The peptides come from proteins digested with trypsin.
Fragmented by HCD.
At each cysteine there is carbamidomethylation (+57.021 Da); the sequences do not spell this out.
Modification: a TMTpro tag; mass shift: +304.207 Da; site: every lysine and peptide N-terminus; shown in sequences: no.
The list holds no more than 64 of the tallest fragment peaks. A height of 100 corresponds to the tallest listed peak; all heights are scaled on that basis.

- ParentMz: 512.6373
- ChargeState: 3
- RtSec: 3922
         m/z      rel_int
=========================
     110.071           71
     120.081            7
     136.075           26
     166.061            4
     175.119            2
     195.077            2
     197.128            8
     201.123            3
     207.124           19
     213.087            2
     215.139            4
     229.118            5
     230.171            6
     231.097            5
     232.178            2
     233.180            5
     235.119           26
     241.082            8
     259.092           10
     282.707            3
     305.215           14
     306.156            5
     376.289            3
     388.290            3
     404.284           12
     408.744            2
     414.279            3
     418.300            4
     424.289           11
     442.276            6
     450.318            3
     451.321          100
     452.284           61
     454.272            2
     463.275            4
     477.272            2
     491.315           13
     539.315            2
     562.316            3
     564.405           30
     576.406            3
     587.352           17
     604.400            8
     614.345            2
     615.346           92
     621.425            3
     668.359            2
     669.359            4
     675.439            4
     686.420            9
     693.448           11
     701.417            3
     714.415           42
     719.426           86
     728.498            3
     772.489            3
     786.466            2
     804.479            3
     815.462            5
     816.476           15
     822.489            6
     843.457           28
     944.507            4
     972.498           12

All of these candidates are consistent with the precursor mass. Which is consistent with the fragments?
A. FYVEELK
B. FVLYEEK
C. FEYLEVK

FYVEELK, option A.

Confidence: firm
Identified fragments:
- y1, 451.32
- y2, 564.41
- y2++, 282.71
- y3, 693.45
- y4, 822.49
- b1, 452.28
- b2, 615.35
- b3, 714.42
- b4, 843.46
- b5, 972.50
- y3-H2O, 675.44
- y4-H2O, 804.48
- a1, 424.29
- a2, 587.35
- a3, 686.42
- a4, 815.46
- a5, 944.51
- VE-CO internal, 201.12
- VE internal, 229.12
- EE-CO internal, 231.10
- EE-H2O internal, 241.08
- EE internal, 259.09
- F immonium, 120.08
- Y immonium, 136.08
- intact tag, 305.22